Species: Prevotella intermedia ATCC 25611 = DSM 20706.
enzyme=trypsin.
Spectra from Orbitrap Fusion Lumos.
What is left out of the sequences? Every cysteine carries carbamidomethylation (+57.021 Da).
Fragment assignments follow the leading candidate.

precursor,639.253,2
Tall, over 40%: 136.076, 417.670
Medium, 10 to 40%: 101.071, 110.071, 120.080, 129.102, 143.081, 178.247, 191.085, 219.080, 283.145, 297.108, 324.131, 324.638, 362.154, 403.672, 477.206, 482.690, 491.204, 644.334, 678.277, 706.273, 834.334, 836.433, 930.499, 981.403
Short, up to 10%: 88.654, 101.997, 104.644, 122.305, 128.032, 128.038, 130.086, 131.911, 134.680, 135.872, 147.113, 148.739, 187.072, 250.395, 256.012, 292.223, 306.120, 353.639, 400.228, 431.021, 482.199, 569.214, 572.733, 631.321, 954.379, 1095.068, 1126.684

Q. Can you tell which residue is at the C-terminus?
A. The residue is aspartate (D).

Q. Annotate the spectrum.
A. 417.670: b7^2, 136.076: imm Y, 491.204: b8^2, 706.273: b6, 110.071: imm H, 482.690: b8-17^2, 834.334: b7, 297.108: y2, 324.131: b3, 981.403: b8, 101.071: imm Q, 678.277: a6, 120.080: imm F, 306.120: b3-18, 353.639: b6^2, 572.733: b9^2, 569.214: b5, 482.199: b8-18^2, 954.379: y7, 187.072: b2

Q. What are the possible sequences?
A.
* GEHMNHQFYD, probability 0.99

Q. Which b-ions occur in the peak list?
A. b2, b3, b5, b6, b7, b8 and b9.

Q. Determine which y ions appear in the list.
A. y2 and y7.